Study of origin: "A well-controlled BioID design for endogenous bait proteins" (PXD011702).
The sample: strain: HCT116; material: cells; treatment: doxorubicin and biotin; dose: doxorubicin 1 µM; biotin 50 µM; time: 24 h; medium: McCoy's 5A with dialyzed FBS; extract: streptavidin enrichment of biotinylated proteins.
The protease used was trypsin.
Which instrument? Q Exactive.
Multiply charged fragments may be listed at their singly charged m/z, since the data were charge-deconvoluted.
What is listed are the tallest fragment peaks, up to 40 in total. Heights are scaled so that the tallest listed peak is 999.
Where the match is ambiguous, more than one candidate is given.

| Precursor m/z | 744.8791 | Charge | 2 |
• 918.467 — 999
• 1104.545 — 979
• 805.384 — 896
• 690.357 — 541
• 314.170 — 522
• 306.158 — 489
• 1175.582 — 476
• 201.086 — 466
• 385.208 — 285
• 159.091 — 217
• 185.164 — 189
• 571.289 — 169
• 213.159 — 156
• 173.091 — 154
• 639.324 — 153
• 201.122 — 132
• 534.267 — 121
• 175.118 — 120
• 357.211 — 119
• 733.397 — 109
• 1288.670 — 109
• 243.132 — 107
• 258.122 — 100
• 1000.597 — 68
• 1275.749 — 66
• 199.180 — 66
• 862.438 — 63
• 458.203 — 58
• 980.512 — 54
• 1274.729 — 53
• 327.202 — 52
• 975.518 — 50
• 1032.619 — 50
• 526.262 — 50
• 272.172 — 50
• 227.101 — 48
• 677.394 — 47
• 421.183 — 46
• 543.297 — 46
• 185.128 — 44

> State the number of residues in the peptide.
Length: 13 residues.

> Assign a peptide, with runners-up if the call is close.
{"AELAWIDGVLDMR": "99%"}

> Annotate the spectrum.
y1 175.12, y2 306.16, y3 421.18, y4 534.27, y6 690.36, y7 805.38, y8 918.47, y9 1104.55, y10 1175.58, y11 1288.67, b2 201.09, b3 314.17, b4 385.21, b5 571.29, a2 173.09, a4 357.21, LA internal 185.13, VL-CO internal 185.16, VL internal 213.16, EL internal 243.13, AW internal 258.12, immonium W 159.09

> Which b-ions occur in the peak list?
b2, b3, b4 and b5.